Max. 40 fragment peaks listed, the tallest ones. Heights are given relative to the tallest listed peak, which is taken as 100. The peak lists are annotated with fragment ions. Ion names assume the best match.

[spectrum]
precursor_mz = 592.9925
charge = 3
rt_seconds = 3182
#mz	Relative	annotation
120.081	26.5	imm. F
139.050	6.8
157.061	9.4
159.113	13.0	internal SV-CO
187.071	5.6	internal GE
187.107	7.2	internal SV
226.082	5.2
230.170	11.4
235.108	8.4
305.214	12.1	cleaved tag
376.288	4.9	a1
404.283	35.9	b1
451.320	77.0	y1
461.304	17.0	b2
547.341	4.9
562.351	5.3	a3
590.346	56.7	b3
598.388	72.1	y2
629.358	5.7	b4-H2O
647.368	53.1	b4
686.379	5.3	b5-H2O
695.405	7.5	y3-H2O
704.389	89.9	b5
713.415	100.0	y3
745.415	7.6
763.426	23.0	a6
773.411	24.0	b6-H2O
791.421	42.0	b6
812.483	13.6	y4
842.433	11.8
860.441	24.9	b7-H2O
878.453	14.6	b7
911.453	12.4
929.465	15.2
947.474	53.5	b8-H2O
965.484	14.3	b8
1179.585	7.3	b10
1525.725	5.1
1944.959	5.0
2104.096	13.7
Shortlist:
1. [TMTpro]-VGEGGSSSVDFK[TMTpro] - very strong
Modifications: a TMTpro tag on the N-terminus and a TMTpro tag on K12
Elemental formula: C65[13C]14H127N15[15N]4O26
Mass error: +0.3 ppm
Intensity explained: 87%
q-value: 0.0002
Precursor neutral mass: 1775.956 Da

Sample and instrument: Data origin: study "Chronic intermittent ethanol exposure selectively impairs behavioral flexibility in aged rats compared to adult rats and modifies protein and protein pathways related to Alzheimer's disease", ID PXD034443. This sample is of Rattus norvegicus origin. Proteins were digested with trypsin. Instrument: Q Exactive HF.